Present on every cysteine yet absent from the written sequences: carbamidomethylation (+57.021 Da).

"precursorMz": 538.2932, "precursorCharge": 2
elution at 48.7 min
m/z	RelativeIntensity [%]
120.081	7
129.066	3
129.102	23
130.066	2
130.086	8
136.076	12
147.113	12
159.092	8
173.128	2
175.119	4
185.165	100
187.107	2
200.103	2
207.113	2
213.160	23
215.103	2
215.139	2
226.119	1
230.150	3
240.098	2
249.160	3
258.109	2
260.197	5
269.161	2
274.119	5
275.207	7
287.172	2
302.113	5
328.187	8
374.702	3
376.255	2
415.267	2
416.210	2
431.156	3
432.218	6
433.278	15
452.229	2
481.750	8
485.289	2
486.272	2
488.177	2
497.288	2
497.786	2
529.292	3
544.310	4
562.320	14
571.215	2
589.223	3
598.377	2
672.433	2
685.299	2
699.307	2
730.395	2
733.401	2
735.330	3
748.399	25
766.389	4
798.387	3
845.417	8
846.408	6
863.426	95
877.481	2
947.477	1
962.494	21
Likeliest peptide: LVDWEGTKK
How sure: 99%
Molecular formula: C49H78N12O15 | Theoretical neutral mass: 1074.5710 Da | Mass error: +0.8 ppm | Intensity explained: 83% | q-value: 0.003 | Observed mass: 1074.572 Da | Peptide ends: one end was not made by the enzyme | Stretches of unproven order: none
Labelled peaks: 129.102: y1-H2O | 130.086: y1-NH3 | 147.113: y1 | 159.092: imm W | 185.165: a2 | 187.107: internal-VD-CO | 213.160: b2 | 215.103: internal-VD | 230.150: internal-TK | 269.161: internal-GTK-H2O | 274.119: internal-DW-CO | 275.207: y2 | 287.172: internal-GTK | 302.113: internal-DW | 328.187: b3 | 374.702: y6++ | 376.255: y3 | 415.267: y4-H2O | 431.156: internal-DWE | 432.218: y7++ | 433.278: y4 | 481.750: y8++ | 488.177: internal-DWEG | 529.292: parent-H2O++ | 544.310: y5-H2O | 562.320: y5 | 730.395: y6-H2O | 748.399: y6 | 845.417: y7-H2O | 846.408: y7-NH3 | 863.426: y7 | 962.494: y8

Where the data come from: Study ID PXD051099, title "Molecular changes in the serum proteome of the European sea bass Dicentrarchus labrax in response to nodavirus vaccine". The sample was prepared from Dicentrarchus labrax. Recorded for this sample: material: blood serum. The digestion used trypsin. Acquisition was done on Orbitrap Exploris 480.